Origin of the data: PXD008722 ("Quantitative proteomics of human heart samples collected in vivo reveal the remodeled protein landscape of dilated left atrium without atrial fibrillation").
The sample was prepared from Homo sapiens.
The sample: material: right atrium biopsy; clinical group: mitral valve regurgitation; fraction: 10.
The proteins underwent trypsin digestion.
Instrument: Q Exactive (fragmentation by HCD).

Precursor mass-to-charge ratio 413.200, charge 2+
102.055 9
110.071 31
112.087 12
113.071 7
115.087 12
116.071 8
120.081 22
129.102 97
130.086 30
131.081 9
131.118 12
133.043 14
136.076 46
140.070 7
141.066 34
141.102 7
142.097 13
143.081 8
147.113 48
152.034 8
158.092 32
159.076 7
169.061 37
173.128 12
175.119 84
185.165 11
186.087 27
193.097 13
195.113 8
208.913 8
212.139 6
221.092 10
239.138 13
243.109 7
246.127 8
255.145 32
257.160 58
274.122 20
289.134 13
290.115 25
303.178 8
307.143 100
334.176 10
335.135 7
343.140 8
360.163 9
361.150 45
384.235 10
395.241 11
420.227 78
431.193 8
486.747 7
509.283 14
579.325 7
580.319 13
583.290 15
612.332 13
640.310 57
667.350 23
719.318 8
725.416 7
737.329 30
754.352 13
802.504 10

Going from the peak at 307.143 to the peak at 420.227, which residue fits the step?
Delta = 113.084; match: leucine or isoleucine (L/I) (residue mass 113.084).

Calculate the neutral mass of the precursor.
824.385 Da; that is (m/z − 1.00728) times 2.

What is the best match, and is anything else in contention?
ANGYLC[+57.0215]K (99%)

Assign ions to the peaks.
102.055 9 ?
110.071 31 ?
112.087 12 ?
113.071 7 ?
115.087 12 ?
116.071 8 ?
120.081 22 ?
129.102 97 y1-H2O
130.086 30 y1-NH3
131.081 9 ?
131.118 12 ?
133.043 14 imm(C(cam))
136.076 46 imm(Y)
140.070 7 ?
141.066 34 ?
141.102 7 ?
142.097 13 ?
143.081 8 ?
147.113 48 y1
152.034 8 ?
158.092 32 a2
159.076 7 ?
169.061 37 b2-NH3
173.128 12 ?
175.119 84 ?
185.165 11 ?
186.087 27 b2
193.097 13 ?
195.113 8 ?
208.913 8 ?
212.139 6 ?
221.092 10 ?
239.138 13 ?
243.109 7 b3
246.127 8 ?
255.145 32 ?
257.160 58 ?
274.122 20 ?
289.134 13 y2-H2O
290.115 25 y2-NH3
303.178 8 ?
307.143 100 y2
334.176 10 int GYL
335.135 7 int NGY
343.140 8 ?
360.163 9 ?
361.150 45 ?
384.235 10 ?
395.241 11 ?
420.227 78 y3
431.193 8 ?
486.747 7 ?
509.283 14 ?
579.325 7 ?
580.319 13 ?
583.290 15 y4
612.332 13 ?
640.310 57 y5
667.350 23 ?
719.318 8 ?
725.416 7 ?
737.329 30 y6-NH3
754.352 13 y6
802.504 10 ?